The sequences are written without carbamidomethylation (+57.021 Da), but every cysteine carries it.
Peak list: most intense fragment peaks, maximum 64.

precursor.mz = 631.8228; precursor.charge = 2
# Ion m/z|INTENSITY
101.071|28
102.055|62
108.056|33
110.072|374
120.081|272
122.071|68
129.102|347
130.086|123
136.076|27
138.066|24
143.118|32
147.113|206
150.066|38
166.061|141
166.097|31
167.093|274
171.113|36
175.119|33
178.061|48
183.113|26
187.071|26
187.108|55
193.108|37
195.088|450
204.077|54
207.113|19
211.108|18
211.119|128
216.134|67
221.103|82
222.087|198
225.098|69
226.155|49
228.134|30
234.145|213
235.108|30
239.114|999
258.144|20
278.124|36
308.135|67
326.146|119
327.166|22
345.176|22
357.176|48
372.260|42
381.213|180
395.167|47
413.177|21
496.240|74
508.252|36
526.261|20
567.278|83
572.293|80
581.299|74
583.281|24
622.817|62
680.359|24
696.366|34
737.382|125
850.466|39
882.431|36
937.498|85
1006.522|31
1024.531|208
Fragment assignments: imm H (110.072) | imm F (120.081) | y_1-H2O (129.102) | y_1-NH3 (130.086) | internal-LG-CO (143.118) | y_1 (147.113) | internal-LG (171.113) | internal-AD (187.071) | internal-FS-CO (207.113) | a_2 (211.119) | y_2-H2O (216.134) | b_2-H2O (221.103) | internal-HS (225.098) | y_2 (234.145) | internal-FS (235.108) | b_2 (239.114) | internal-SLG (258.144) | b_3-H2O (308.135) | b_3 (326.146) | internal-SSLG (345.176) | internal-GLAD (357.176) | y_3 (381.213) | b_4-H2O (395.167) | b_4 (413.177) | y_4 (496.240) | b_5-H2O (508.252) | b_5 (526.261) | y_5 (567.278) | y_11-H2O++ (572.293) | y_11++ (581.299) | b_6 (583.281) | precursor-H2O++ (622.817) | y_6 (680.359) | b_7 (696.366) | y_7 (737.382) | y_8 (850.466) | b_9 (882.431) | y_9 (937.498) | y_10-H2O (1006.522) | y_10 (1024.531)
Best candidate: THSSLGLADFSK - firm, 99%
Modifications: none; Matched intensity: 71%; Bond coverage: 11 of 11; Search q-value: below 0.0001; Taxon: Aliivibrio salmonicida

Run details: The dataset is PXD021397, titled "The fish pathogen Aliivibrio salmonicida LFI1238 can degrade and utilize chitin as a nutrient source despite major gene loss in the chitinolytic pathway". organism=Aliivibrio salmonicida LFI1238. Experimental condition: strain: LFI1238; medium: minimal medium with 1% beta-chitin as sole carbon source; time: mid-exponential phase. Digestion of the proteins employed trypsin. Instrument used: Q Exactive. Fragmentation used: HCD.